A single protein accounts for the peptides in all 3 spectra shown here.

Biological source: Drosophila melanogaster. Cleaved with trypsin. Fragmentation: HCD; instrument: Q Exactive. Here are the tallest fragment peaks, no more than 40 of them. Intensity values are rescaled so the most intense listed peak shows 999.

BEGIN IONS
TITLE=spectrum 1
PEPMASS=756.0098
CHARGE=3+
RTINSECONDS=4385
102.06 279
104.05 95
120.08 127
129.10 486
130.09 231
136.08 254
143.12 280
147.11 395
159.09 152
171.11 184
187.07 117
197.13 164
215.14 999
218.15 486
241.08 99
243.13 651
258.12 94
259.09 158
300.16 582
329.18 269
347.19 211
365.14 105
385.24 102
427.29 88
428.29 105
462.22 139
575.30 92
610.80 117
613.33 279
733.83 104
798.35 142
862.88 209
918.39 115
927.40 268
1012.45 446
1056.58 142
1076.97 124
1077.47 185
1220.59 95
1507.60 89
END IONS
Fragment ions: {"y1": 147.11, "y2": 218.15, "y3": 347.19, "y4": 462.22, "y5": 575.30, "y10": 1220.59, "y10++": 610.80, "y12++": 733.83, "y13++": 798.35, "y14++": 862.88, "y15++": 927.40, "y17++": 1012.45, "y18++": 1076.97, "b2": 243.13, "b3": 300.16, "y1-H2O": 129.10, "y1-NH3": 130.09, "y3-H2O": 329.18, "y15-H2O++": 918.39, "a2": 215.14, "internal GL-CO": 143.12, "internal GL": 171.11, "internal EG": 187.07, "internal EE-H2O": 241.08, "internal EE": 259.09, "immonium E": 102.06, "immonium M": 104.05, "y18++ M+1": 1077.47}
Best hit: IEGLEEEMDTMRQELDEAK
Assignment confidence: high
Competing matches: none found

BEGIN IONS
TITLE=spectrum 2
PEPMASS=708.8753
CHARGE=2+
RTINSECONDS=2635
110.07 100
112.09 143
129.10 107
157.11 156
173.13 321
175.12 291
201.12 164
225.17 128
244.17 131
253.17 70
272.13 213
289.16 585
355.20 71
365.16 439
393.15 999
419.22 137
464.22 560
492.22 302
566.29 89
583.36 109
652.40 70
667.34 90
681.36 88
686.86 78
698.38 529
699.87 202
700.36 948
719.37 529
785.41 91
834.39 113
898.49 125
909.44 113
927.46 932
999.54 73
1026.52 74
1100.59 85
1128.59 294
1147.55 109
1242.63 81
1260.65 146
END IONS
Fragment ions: {"y1": 175.12, "y2": 289.16, "y6": 719.37, "y7": 834.39, "y10": 1147.55, "y11": 1260.65, "b5": 583.36, "b6": 698.38, "b7": 785.41, "b8": 898.49, "b9": 999.54, "b10": 1128.59, "b11": 1242.63, "y1-H2O": 157.11, "y2-NH3": 272.13, "b2-NH3": 253.17, "b6-NH3": 681.36, "a10": 1100.59, "prec-H2O++": 699.87, "prec-NH3++": 700.36, "internal SL-CO": 173.13, "internal SL": 201.12, "immonium R-NH3": 112.09}
Best hit: RLALEDSLTENR
Assignment confidence: high
Competing matches: none found

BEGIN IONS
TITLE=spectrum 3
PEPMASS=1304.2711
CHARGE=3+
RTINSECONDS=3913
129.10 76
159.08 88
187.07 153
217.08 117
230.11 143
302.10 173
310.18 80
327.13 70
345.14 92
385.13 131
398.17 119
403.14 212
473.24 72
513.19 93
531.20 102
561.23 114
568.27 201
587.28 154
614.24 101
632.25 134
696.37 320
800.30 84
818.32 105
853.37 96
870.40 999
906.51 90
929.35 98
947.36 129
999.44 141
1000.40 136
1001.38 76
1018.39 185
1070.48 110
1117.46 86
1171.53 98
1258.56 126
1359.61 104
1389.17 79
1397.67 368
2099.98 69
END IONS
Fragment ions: {"y2": 310.18, "y3": 473.24, "y4": 587.28, "y7": 870.40, "y8": 999.44, "y9": 1070.48, "y10": 1171.53, "y11": 1258.56, "y12": 1359.61, "y26++": 1397.67, "b2": 187.07, "b3": 302.10, "b4": 403.14, "b5": 531.20, "b6": 632.25, "b8": 818.32, "b9": 947.36, "b10": 1018.39, "b11": 1117.46, "y1-H2O": 129.10, "y7-NH3": 853.37, "y26-NH3++": 1389.17, "b4-H2O": 385.13, "b5-H2O": 513.19, "b6-H2O": 614.24, "b8-H2O": 800.30, "b9-H2O": 929.35, "a2": 159.08, "internal DT": 217.08, "internal TQ": 230.11, "internal DTQ-H2O": 327.13, "internal DTQ": 345.14, "internal PGEN": 398.17, "internal PGENY": 561.23, "internal PLGNAD": 568.27}
Best hit: DADTQTDAEAVPLGNADKPITAEDLTSTAEPGENYYK
Assignment confidence: high
Competing matches: none found

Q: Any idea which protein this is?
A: Geminin (geminin, Q7JX41).

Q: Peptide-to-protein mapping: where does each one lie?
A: DADTQTDAEAVPLGNADKPITAEDLTSTAEPGENYYK (83-119), RLALEDSLTENR (126-137), IEGLEEEMDTMRQELDEAK (143-161).

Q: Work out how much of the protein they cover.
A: 68/192 residues (35%).